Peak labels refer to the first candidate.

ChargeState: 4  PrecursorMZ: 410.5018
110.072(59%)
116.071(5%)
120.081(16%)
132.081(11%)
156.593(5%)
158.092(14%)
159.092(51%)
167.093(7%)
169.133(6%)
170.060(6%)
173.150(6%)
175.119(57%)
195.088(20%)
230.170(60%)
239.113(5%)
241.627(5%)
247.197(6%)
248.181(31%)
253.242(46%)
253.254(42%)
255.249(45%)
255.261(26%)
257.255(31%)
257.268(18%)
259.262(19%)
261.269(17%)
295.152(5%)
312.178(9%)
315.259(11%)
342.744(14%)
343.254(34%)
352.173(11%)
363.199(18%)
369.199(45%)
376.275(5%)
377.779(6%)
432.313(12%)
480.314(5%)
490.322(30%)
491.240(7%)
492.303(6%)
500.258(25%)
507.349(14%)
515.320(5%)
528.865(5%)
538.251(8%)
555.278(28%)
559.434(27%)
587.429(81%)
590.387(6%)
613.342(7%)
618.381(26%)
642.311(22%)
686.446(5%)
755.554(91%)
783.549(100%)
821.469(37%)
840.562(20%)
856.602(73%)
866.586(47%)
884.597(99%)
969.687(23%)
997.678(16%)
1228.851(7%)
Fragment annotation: 175.119 = y1, 312.178 = y2, 156.593 = y2++, 369.199 = y3, 555.278 = y4, 642.311 = y5, 587.429 = b1, 342.744 = b2++, 783.549 = b3, 884.597 = b4, 997.678 = b5, 158.092 = y1-NH3, 295.152 = y2-NH3, 352.173 = y3-NH3, 538.251 = y4-NH3, 866.586 = b4-H2O, 559.434 = a1, 755.554 = a3, 856.602 = a4, 969.687 = a5, 167.093 = int. GH-CO, 195.088 = int. GH, 110.072 = Imm-H, 159.092 = Imm-W, 230.170 = whole tag
Likeliest peptide: (+229.16)-K(+229.16)PVTLSWGHR 0.99
Chemical formula: C70[13C]8H125N19[15N]2O17; Theoretical neutral mass: 1637.9771 Da; Matched intensity: 61%; Order not fixed by the main ion series: none
Probable second peptide in the scan: (+229.16)-IFQIHTSR, 3+, precursor 410.91. Ions: 363.199 = y3, 490.322 = b2, 500.258 = y4, 613.342 = y5, 618.381 = b3

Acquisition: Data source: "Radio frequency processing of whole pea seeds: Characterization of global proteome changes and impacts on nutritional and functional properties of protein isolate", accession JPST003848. Origin (species): Lathyrus oleraceus subsp. oleraceus. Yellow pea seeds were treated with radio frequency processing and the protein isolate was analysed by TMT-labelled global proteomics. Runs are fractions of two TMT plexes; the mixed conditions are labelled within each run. Conditions of this sample: material: seed protein isolate. Proteins were proteolysed with trypsin. The experiment used Q Exactive as its mass spectrometer.